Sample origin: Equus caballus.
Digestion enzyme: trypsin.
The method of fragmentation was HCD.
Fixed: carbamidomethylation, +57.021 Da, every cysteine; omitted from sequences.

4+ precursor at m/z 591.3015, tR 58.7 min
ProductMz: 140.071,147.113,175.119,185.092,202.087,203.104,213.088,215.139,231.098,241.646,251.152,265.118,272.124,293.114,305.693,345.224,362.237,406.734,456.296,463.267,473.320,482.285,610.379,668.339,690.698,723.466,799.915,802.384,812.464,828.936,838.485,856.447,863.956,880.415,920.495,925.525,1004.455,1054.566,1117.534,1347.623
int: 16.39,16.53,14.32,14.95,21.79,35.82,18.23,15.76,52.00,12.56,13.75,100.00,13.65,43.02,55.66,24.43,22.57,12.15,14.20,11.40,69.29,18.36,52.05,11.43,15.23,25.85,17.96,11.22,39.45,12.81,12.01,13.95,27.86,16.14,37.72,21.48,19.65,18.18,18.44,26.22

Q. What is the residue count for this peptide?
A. Residues: 20.

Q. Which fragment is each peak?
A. y1+ +K at 147.113, y4+ +GLR at 473.320, y5+ +H at 610.379, y5++ at 305.693, y6+ +I at 723.466, y6++ at 362.237, y7+ +D at 838.485, y8+ +S at 925.525, y8++ at 463.267, y9+ +E at 1054.566, y15++ at 863.956, y16++ +L at 920.495, y18+++ +TE at 690.698, b2+ +YE at 293.114, y4-NH3+ at 456.296, a2+ at 265.118, int ET-CO at 203.104, int ET-H2O at 213.088, int ET at 231.098, int IH at 251.152

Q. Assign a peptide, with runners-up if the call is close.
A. YETELAMRQSVESDIHGLRK
Conf.: 0.99
Could also be: nothing close